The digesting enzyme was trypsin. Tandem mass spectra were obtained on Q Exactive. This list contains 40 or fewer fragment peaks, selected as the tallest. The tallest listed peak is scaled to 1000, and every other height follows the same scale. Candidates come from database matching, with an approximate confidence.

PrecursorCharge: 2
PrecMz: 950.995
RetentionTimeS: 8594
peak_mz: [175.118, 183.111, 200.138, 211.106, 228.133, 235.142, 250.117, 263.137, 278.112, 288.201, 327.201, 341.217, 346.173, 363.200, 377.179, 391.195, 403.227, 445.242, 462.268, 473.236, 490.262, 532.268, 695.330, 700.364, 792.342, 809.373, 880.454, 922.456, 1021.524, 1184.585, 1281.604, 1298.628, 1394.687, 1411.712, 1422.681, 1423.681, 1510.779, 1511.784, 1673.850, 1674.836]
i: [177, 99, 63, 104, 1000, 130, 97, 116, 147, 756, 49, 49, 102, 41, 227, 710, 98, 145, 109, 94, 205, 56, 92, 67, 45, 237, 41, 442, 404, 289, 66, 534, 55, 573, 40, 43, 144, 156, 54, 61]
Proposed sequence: LNYVLNYVLNYEDIR (confidence 0.99)
Modified residues: none | Formula: C88H133N21O26 | Calculated mass: 1899.9731 Da | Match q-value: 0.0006 | Measured neutral mass: 1899.975 Da
Fragment annotation: y1 175.118, y2 288.201, y3 403.227, y4 532.268, y5 695.330, y6 809.373, y7 922.456, y8 1021.524, y9 1184.585, y10 1298.628, y11 1411.712, y12 1510.779, y13 1673.850, b2 228.133, b3 391.195, b4 490.262, b7 880.454, y6-NH3 792.342, y10-NH3 1281.604, y11-NH3 1394.687, b2-NH3 211.106, b4-NH3 473.236, b6-NH3 700.364, a2 200.138, a3 363.200, a4 462.268, YV-CO internal 235.142, NY-CO internal 250.117, YV internal 263.137, NY internal 278.112, VLN internal 327.201, NYV internal 377.179, y12+i 1511.784